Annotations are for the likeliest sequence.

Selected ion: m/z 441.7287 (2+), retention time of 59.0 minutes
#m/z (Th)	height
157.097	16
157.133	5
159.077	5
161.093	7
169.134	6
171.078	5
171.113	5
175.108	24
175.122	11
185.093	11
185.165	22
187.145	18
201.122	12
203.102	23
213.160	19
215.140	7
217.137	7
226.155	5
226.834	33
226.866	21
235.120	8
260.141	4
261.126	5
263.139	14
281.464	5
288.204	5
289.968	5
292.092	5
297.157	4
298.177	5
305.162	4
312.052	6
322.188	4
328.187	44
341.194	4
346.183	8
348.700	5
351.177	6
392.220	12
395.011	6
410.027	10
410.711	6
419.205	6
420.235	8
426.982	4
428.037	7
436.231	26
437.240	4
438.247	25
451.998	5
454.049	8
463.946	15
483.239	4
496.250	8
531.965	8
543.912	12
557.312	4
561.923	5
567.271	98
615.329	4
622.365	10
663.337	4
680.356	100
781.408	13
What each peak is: [(175.122, "y1 +R"), (322.188, "y2 +F"), (436.231, "y3 +N"), (567.271, "y4 +M"), (680.356, "y5 +I"), (781.408, "y6 +T"), (203.102, "b2 +TT"), (305.162, "y2-NH3"), (419.205, "y3-NH3"), (663.337, "y5-NH3"), (185.093, "b2-H2O"), (298.177, "b3-H2O"), (175.108, "a2"), (187.145, "internal TI-CO"), (215.140, "internal TI")]
Candidate peptides:
1. TTIMNFR | near certain, 99%
PTMs: none
Molecular formula: C38H63N11O11S
Monoisotopic mass: 881.4429 Da
Error: -0.1 ppm
Bond coverage: 6 of 6
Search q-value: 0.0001
Stretches of unproven order: none

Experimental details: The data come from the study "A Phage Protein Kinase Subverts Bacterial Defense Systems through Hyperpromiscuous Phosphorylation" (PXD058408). This one is from Escherichia coli. Experimental condition: material: cells. The proteins were cleaved with trypsin. MS/MS fragmentation: HCD.